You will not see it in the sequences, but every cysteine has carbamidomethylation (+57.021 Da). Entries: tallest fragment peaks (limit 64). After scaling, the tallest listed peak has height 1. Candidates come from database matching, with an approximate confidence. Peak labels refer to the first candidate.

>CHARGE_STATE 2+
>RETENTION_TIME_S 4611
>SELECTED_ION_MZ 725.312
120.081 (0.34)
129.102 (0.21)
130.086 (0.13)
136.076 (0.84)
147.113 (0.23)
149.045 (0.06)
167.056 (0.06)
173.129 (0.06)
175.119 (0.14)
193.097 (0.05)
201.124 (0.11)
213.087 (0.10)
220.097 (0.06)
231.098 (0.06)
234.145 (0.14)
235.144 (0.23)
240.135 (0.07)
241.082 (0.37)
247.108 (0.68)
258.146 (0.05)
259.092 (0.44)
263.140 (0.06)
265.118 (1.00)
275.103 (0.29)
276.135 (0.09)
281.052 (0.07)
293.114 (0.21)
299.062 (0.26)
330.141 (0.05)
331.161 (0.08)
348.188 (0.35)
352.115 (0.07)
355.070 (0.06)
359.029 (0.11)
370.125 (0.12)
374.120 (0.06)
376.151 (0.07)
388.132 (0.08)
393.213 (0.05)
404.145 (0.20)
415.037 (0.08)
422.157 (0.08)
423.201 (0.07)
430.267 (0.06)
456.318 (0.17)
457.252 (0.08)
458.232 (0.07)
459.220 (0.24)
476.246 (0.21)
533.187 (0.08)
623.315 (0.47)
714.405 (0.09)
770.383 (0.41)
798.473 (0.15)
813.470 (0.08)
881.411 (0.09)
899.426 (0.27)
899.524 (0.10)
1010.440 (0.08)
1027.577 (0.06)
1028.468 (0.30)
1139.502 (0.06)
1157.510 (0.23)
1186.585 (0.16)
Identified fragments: 147.113 [y1] | 234.145 [y2] | 348.188 [y3] | 476.246 [y4] | 623.315 [y5] | 770.383 [y6] | 899.426 [y7] | 1028.468 [y8] | 1157.510 [y9] | 293.114 [b2] | 422.157 [b3] | 129.102 [y1-H2O] | 130.086 [y1-NH3] | 331.161 [y3-NH3] | 458.232 [y4-H2O] | 459.220 [y4-NH3] | 881.411 [y7-H2O] | 1139.502 [y9-H2O] | 275.103 [b2-H2O] | 404.145 [b3-H2O] | 533.187 [b4-H2O] | 265.118 [a2] | 231.098 [EE-CO internal] | 241.082 [EE-H2O internal] | 259.092 [EE internal] | 276.135 [FQ internal] | 330.141 [QNS internal] | 370.125 [EEE-H2O internal] | 388.132 [EEE internal] | 423.201 [FFQ internal] | 120.081 [imm. F] | 136.076 [imm. Y]
Top candidate: EYEEEFFQNSK, probability 99%
Modifications: none; Elemental formula: C65H88N14O24; Calculated mass: 1448.6096 Da; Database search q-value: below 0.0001; Protein's organism: Homo sapiens; Precursor neutral mass: 1448.609 Da
Probably co-isolated: VYDEEVEEPVLK (2+), giving 263.140 [b2] | 456.318 [y4] | 714.405 [y6] | 813.470 [y7] | 1186.585 [y10]

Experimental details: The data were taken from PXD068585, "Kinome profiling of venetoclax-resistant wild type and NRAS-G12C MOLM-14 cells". Material from Homo sapiens was analysed. The sample: strain: MOLM-14; material: cells; genotype: NRAS G12C; extract: multiplexed kinase inhibitor bead enrichment. The peptides come from proteins digested with trypsin. The mass spectrometer used was Q Exactive HF, with HCD as the fragmentation method.